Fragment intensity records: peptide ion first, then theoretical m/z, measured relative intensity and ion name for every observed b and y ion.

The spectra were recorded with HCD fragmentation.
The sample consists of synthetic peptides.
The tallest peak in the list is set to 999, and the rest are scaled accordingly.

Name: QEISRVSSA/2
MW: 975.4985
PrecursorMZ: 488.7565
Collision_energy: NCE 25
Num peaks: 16
177.087 519 y2
258.108 310 b2
264.119 170 y3
360.206 210 y7^2+
363.187 40 y4
371.193 70 b3
400.717 30 b7^2+
444.233 100 b8^2+
519.289 200 y5
606.321 999 y6
614.326 20 b5
713.394 50 b6
719.405 919 y7
800.426 60 b7
848.447 130 y8
887.458 10 b8

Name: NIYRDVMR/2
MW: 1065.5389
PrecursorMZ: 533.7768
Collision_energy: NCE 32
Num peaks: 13
175.119 999 y1
228.134 256 b2
306.159 81 y2
391.198 58 b3
405.228 929 y3
420.213 139 y6^2+
476.755 70 y7^2+
520.255 279 y4
547.299 93 b4
662.326 813 b5
761.394 244 b6
839.419 46 y6
892.435 546 b7

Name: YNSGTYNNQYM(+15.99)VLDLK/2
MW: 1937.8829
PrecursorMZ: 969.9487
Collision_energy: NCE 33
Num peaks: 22
147.113 470 y1
260.197 999 y2
278.114 859 b2
365.146 200 b3
375.224 819 y3
488.308 639 y4
523.215 90 b5
570.292 20 y9^2+
587.376 360 y5
627.313 30 y10^2+
686.278 40 b6
734.412 290 y6
800.321 40 b7
897.475 370 y7
914.364 50 b8
1042.422 40 b9
1139.577 260 y9
1253.620 300 y10
1416.683 200 y11
1517.730 60 y12
1574.752 70 y13
1661.784 60 y14

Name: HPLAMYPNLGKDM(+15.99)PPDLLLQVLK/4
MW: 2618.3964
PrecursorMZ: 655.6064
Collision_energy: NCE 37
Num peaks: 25
147.113 430 y1
235.119 939 b2
244.166 50 y4^2+
260.197 430 y2
348.203 70 b3
359.265 230 y3
419.240 490 b4
487.324 300 y4
550.281 999 b5
568.358 170 y10^2+
600.408 609 y5
669.337 150 b12^2+
713.344 839 b6
713.492 370 y6
742.855 60 b13^2+
791.947 100 y14^2+
826.576 190 y7
848.489 80 y15^2+
897.421 100 b16^2+
905.511 80 y16^2+
924.440 190 b8
941.603 170 y8
1038.656 290 y9
1135.708 440 y10
1397.771 70 y12

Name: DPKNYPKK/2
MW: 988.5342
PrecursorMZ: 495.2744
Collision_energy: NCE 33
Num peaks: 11
147.113 210 y1
213.087 30 b2
275.208 60 y2
372.261 180 y3
389.235 80 y6^2+
437.761 999 y7^2+
455.225 20 b4
535.324 70 y4
618.288 40 b5
649.367 240 y5
777.462 170 y6

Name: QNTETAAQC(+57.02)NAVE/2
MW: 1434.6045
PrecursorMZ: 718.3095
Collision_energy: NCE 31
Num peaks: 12
148.060 480 y1
243.109 200 b2
247.129 999 y2
344.156 160 b3
473.199 250 b4
574.247 230 b5
592.240 180 y5
645.284 410 b6
716.321 320 b7
720.298 130 y6
844.380 260 b8
1189.490 140 b11

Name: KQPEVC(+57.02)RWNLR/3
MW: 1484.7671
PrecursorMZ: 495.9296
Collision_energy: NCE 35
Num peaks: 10
175.119 100 y1
257.161 30 b2
288.203 20 y2
402.246 10 y3
452.732 20 y6^2+
502.266 90 y7^2+
566.788 40 y8^2+
588.325 30 y4
615.314 999 y9^2+
679.343 140 y10^2+

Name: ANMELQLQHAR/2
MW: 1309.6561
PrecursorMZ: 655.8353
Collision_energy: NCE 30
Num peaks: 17
175.119 583 y1
186.087 599 b2
246.156 200 y2
317.128 233 b3
383.215 383 y3
433.254 67 y7^2+
446.170 233 b4
511.274 500 y4
559.254 67 b5
563.295 549 y9^2+
620.317 166 y10^2+
624.358 733 y5
687.313 50 b6
752.416 816 y6
865.500 999 y7
994.543 682 y8
1125.583 366 y9

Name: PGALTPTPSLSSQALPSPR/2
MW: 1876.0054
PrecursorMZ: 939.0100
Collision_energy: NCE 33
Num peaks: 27
155.081 130 b2
175.119 10 y1
226.119 549 b3
272.172 30 y2
339.203 220 b4
359.204 10 y3
440.250 190 b5
456.257 200 y4
537.303 20 b6
569.341 40 y5
620.338 140 y12^2+
638.351 40 b7
640.378 30 y6
670.862 20 y13^2+
719.388 30 y14^2+
768.436 20 y7
769.912 40 y15^2+
855.468 40 y8
942.500 90 y9
1055.584 30 y10
1142.616 30 y11
1239.669 380 y12
1340.717 60 y13
1421.763 10 b15
1437.770 999 y14
1538.817 110 y15
1651.901 10 y16

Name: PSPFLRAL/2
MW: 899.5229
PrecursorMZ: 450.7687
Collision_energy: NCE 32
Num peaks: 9
132.102 40 y1
185.092 250 b2
310.200 10 y5^2+
358.726 450 y6^2+
402.242 20 y7^2+
472.324 240 y4
619.393 460 y5
716.445 999 y6
803.477 400 y7

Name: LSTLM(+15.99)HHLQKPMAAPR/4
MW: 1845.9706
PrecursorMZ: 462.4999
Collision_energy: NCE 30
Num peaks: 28
175.119 90 y1
201.123 130 b2
272.172 20 y2
321.673 460 y6^2+
343.209 60 y3
383.550 20 y10^3+
385.721 120 y7^2+
414.246 250 y4
429.236 30 y11^3+
449.750 20 y8^2+
478.248 110 y12^3+
478.585 30 b12^3+
506.292 100 y9^2+
515.943 160 y13^3+
545.286 240 y5
549.625 360 y14^3+
562.291 20 b5
574.821 220 y10^2+
578.636 589 y15^3+
642.339 999 y6
643.351 490 y11^2+
716.869 140 y12^2+
717.373 110 b12^2+
770.434 150 y7
773.411 100 y13^2+
836.408 30 b7
898.493 50 y8
1011.577 50 y9

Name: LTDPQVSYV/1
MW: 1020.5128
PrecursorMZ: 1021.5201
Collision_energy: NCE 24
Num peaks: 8
555.277 230 b5
595.309 10 y5
654.346 999 b6
692.361 569 y6
741.378 460 b7
807.388 120 y7
904.441 549 b8
908.436 10 y8

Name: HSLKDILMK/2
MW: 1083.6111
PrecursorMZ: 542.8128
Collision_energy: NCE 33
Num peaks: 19
147.113 999 y1
225.098 859 b2
278.153 829 y2
338.182 150 b3
347.698 100 b6^2+
391.237 190 y3
404.240 110 b7^2+
466.277 50 b4
469.760 100 b8^2+
474.283 190 y8^2+
504.321 350 y4
581.304 250 b5
619.348 120 y5
694.388 280 b6
747.443 210 y6
807.472 450 b7
860.527 470 y7
938.513 300 b8
947.559 719 y8